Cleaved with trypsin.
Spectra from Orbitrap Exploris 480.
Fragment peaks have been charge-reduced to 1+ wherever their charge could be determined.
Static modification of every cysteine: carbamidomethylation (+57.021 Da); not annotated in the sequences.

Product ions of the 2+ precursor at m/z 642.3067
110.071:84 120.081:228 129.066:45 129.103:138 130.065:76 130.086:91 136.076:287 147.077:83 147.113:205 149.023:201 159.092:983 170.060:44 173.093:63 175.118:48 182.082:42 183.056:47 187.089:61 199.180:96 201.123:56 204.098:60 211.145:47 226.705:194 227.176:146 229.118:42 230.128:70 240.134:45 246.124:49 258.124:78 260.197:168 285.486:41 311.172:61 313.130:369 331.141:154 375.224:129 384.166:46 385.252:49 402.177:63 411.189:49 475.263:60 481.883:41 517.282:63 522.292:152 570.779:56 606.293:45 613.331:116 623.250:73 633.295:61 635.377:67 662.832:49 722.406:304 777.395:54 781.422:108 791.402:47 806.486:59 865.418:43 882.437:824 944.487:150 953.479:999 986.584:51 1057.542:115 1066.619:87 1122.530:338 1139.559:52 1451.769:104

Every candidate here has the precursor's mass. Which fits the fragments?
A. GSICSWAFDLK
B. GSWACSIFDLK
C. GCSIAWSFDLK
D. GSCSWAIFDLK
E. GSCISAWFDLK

B: GSWACSIFDLK.

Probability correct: 0.99
Fragment ions: 120.081 (immonium F), 129.103 (y1-H2O), 130.086 (y1-NH3), 147.113 (y1), 159.092 (immonium W), 201.123 (internal SI), 229.118 (internal DL), 230.128 (internal WA-CO), 258.124 (internal WA), 260.197 (y2), 313.130 (b3-H2O), 331.141 (b3), 375.224 (y3), 384.166 (b4-H2O), 402.177 (b4), 522.292 (y4), 635.377 (y5), 722.406 (y6), 865.418 (y7-NH3), 882.437 (y7), 953.479 (y8), 1122.530 (y9-NH3), 1139.559 (y9)